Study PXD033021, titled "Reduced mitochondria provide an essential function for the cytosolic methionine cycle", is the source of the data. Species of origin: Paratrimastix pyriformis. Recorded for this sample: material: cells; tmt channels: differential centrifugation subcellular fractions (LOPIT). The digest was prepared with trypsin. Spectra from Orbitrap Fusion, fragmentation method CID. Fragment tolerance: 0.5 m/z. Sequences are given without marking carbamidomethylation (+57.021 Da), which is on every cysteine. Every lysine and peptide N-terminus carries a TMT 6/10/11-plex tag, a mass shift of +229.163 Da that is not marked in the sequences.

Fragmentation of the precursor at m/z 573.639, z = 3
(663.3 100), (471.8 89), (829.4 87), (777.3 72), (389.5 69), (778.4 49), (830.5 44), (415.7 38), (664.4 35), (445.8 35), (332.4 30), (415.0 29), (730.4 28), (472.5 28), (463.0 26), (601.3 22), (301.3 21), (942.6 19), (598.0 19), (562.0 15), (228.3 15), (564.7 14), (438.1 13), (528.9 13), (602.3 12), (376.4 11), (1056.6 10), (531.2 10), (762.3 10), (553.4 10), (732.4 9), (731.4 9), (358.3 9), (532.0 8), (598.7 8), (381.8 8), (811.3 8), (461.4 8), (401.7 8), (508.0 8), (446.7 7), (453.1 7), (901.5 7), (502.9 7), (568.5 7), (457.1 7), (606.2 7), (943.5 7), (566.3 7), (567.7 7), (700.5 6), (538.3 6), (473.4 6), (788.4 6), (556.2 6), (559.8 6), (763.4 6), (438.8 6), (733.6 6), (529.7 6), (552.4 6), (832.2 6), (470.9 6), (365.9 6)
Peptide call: ELEEVINPIM(ox)MR [60%]; else ELEEVINPIMM(ox)R [35%]
Protein match: Heat shock cognate 70 kDa protein (PAPYR_3570, A0ABQ8ULX2)
Fragment annotation for the leading candidate:
y3 +M(ox)MR: 453.1
y4 +I: 566.3
y5 +P: 663.3
y5^2: 332.4
y6 +N: 777.3
y6^2: 389.5
y7^2 +I: 445.8
y9^2 +EV: 559.8
b3 +ELE: 601.3
b3^2: 301.3
b4 +E: 730.4
b5 +V: 829.4
b6 +I: 942.6
b6^2: 471.8
b7 +N: 1056.6
b7^2: 528.9
b5-18: 811.3
b6-18^2: 463.0
y5 iso1: 664.4
b4 iso1: 731.4
b5 iso1: 830.5
b6 iso1: 943.5